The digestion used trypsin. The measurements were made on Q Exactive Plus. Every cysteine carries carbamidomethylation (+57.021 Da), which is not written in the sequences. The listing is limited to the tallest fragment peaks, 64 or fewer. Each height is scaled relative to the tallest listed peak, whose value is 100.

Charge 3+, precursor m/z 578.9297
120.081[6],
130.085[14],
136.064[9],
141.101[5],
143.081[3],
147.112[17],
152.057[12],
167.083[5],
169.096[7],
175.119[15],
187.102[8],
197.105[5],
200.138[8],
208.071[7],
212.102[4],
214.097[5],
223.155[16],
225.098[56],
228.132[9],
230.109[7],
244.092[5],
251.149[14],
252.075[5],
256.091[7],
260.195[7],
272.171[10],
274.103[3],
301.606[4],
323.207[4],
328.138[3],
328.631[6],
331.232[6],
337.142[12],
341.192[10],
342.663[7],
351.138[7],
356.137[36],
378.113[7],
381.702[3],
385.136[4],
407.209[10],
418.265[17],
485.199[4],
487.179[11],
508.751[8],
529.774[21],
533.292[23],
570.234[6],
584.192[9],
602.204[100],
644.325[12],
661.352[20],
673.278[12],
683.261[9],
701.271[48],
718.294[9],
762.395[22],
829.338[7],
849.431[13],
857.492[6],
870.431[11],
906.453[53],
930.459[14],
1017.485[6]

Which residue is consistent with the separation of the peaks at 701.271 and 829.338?
Taking the difference yields 128.067, in agreement with glutamine (Q), residue mass 128.059.

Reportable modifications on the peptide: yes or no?
Negative.

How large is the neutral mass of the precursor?
(m/z − 1.00728) × 3 = 1733.767 Da.

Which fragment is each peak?
147.112 y1 +K, 260.195 y2 +I, 331.232 y3 +A, 418.265 y4 +S, 533.292 y5 +D, 661.352 y6 +Q, 762.395 y7 +T, 381.702 y7++, 849.431 y8 +S, 906.453 y9 +G, 225.098 b2 +SH, 356.137 b3 +M, 487.179 b4 +M, 244.092 b4++, 602.204 b5 +D, 301.606 b5++, 701.271 b6 +V, 351.138 b6++, 829.338 b7 +Q, 130.085 y1-NH3, 644.325 y6-NH3, 1017.485 y10-NH3, 508.751 y10-H2O++, 584.192 b5-H2O, 683.261 b6-H2O, 197.105 a2, 328.138 a3, 673.278 a6, 200.138 int. VQ-CO, 228.132 int. VQ, 256.091 int. DSA-H2O, 274.103 int. DSA, 378.113 int. MMD

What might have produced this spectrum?
SHMMDVQGSTQDSAIK
Certainty: high
Runners-up: none

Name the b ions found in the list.
b2, b3, b4, b5, b6 and b7.

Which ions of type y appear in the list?
y1, y2, y3, y4, y5, y6, y7, y8 and y9.

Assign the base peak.
The ion at m/z 602.204 is b5, corresponding to the first 5 residues (SHMMD), charge 1+.